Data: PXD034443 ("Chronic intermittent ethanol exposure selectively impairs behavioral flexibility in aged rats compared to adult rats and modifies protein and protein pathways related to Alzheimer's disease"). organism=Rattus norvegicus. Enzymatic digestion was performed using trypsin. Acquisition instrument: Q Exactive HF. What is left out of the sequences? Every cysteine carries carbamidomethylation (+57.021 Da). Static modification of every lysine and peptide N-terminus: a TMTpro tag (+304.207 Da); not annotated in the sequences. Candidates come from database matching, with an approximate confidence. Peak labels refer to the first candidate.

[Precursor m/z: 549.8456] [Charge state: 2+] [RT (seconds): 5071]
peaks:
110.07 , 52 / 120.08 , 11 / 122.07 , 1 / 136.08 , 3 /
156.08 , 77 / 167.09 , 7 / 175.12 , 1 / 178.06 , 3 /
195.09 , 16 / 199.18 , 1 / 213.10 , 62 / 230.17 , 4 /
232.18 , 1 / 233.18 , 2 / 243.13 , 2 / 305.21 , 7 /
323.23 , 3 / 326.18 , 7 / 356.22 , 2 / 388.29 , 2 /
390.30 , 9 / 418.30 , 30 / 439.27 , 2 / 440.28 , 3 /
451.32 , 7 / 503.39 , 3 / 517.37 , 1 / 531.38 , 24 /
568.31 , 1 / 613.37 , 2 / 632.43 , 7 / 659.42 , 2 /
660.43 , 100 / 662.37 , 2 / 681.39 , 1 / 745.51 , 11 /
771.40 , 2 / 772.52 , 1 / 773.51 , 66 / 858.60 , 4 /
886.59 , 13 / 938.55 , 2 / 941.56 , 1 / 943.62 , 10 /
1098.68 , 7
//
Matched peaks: 110.07: imm(H); 156.08: y1; 195.09: y2-H2O; 213.10: y2; 243.13: int LE; 305.21: tag ion; 326.18: y3; 356.22: int LEL; 390.30: a1; 418.30: b1; 439.27: y4; 503.39: a2; 531.38: b2; 568.31: y5; 632.43: a3; 660.43: b3; 681.39: y6; 745.51: a4; 773.51: b4; 858.60: a5; 886.59: b5; 943.62: b6; 1098.68: precursor
Peptide candidates:
#1 LLELLGH | 50%
#2 LIELIGH | 50%